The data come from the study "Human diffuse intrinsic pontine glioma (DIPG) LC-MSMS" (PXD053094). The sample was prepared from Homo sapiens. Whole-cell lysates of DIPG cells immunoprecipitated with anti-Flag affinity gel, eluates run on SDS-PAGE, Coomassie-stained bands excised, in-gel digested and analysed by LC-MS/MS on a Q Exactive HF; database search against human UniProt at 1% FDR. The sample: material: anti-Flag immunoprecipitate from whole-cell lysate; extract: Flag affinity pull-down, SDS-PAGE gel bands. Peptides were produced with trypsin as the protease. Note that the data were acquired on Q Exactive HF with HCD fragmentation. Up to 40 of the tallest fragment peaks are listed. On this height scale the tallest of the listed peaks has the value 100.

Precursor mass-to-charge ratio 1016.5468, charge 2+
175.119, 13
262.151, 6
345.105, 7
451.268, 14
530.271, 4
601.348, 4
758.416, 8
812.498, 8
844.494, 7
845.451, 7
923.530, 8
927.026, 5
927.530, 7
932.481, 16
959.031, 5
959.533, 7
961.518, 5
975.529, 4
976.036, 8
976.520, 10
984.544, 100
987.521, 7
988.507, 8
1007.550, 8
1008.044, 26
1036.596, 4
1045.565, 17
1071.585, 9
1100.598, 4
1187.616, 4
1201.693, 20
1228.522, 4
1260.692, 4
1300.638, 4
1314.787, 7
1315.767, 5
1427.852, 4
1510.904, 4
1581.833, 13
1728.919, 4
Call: RFPELESLVPNALDYIR 0.90
Modified residues: none; Formula: C93H146N24O27; Calculated mass: 2031.0789 Da; Precursor mass error: +0.1 ppm; Cleavages seen: 6 of 16; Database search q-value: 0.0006; Protein's organism: Homo sapiens; Precursor neutral mass: 2031.079 Da
Fragment assignments:
175.119, 13 (y1)
262.151, 6 (?)
345.105, 7 (?)
451.268, 14 (y3)
530.271, 4 (b4)
601.348, 4 (?)
758.416, 8 (?)
812.498, 8 (?)
844.494, 7 (?)
845.451, 7 (?)
923.530, 8 (?)
927.026, 5 (?)
927.530, 7 (?)
932.481, 16 (?)
959.031, 5 (?)
959.533, 7 (?)
961.518, 5 (y8)
975.529, 4 (?)
976.036, 8 (?)
976.520, 10 (?)
984.544, 100 (?)
987.521, 7 (?)
988.507, 8 (?)
1007.550, 8 (parent-H2O 2+)
1008.044, 26 (parent-NH3 2+)
1036.596, 4 (?)
1045.565, 17 (?)
1071.585, 9 (b9)
1100.598, 4 (?)
1187.616, 4 (?)
1201.693, 20 (?)
1228.522, 4 (?)
1260.692, 4 (y11)
1300.638, 4 (?)
1314.787, 7 (?)
1315.767, 5 (?)
1427.852, 4 (?)
1510.904, 4 (?)
1581.833, 13 (b14)
1728.919, 4 (y15)